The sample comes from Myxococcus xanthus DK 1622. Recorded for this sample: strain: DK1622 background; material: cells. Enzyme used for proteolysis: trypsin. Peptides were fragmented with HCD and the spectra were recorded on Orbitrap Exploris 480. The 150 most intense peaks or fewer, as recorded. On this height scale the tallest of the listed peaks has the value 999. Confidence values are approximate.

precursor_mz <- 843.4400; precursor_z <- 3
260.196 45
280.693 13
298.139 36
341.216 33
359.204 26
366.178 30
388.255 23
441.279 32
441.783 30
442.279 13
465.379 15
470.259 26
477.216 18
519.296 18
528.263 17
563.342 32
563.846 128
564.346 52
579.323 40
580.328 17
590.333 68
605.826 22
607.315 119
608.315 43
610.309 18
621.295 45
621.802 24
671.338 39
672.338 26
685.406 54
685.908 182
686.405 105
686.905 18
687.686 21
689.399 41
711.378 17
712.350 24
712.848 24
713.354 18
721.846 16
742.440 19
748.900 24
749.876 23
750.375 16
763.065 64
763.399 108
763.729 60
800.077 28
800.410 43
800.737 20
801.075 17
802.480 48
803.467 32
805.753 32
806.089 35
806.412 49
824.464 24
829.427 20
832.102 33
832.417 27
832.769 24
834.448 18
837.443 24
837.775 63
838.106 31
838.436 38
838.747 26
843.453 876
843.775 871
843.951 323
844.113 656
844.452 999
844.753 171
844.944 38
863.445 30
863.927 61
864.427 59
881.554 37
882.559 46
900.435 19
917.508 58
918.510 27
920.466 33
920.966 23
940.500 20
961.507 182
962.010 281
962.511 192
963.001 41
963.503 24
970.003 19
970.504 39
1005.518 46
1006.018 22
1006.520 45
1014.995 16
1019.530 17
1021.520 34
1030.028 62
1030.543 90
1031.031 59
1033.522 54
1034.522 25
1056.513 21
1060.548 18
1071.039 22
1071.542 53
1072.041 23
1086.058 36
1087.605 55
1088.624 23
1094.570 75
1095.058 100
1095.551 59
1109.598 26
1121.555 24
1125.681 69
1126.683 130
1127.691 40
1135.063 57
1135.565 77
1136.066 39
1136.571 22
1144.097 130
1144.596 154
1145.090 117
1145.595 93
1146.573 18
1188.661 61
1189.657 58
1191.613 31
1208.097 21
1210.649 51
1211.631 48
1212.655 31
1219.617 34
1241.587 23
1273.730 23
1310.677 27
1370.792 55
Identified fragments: 260.196 is y2 | 388.255 is y3 | 519.296 is y4 | 590.333 is y5 | 689.399 is y6 | 802.480 is y7 | 917.508 is y8 | 1087.605 is y10 | 1188.661 is y11 | 863.445 is y15++ | 961.507 is y17++ | 1030.028 is y18++ | 1094.570 is y19++ | 1144.097 is y20++ | 763.065 is y20+++ | 1208.097 is y21++ | 805.753 is y21+++ | 341.216 is b3 | 470.259 is b4 | 607.315 is b5 | 528.263 is b9++ | 1241.587 is b10 | 621.295 is b10++ | 749.876 is b13++ | 806.412 is b14++ | 863.927 is b15++ | 920.466 is b16++ | 970.003 is b17++ | 1005.518 is b18++ | 1071.039 is b19++ | 1135.063 is b20++ | 1191.613 is b21++ | 1021.520 is y18-NH3++ | 1086.058 is y19-NH3++ | 712.350 is b12-H2O++ | 579.323 is a5 | 837.443 is parent-H2O+++ | 837.775 is parent-NH3+++ | 366.178 is VEH internal | 580.328 is a5 13C | 608.315 is b5 13C | 621.802 is b10++ 13C | 712.848 is b12-H2O++ 13C | 713.354 is b12-H2O++ 13C2 | 750.375 is b13++ 13C | 763.399 is y20+++ 13C | 763.729 is y20+++ 13C2 | 806.089 is y21+++ 13C | 838.106 is parent-NH3+++ 13C | 838.436 is parent-NH3+++ 13C2 | 864.427 is b15++ 13C | 918.510 is y8 13C | 920.966 is b16++ 13C | 962.010 is y17++ 13C | 962.511 is y17++ 13C2 | 970.504 is b17++ 13C | 1006.018 is b18++ 13C | 1006.520 is b18++ 13C2 | 1071.542 is b19++ 13C | 1072.041 is b19++ 13C2 | 1135.565 is b20++ 13C | 1136.066 is b20++ 13C2 | 1136.571 is b20++ 13C3 | 1144.596 is y20++ 13C | 1145.090 is y20++ 13C2 | 1145.595 is y20++ 13C3 | 1189.657 is y11 13C
Call: LQVEHPVTEWVTGLDLVAMQIK plus a sodium ion in place of a proton (+21.982 Da), site not determined - 0.90
Organism: Myxococcus xanthus
Measured neutral mass: 2527.298 Da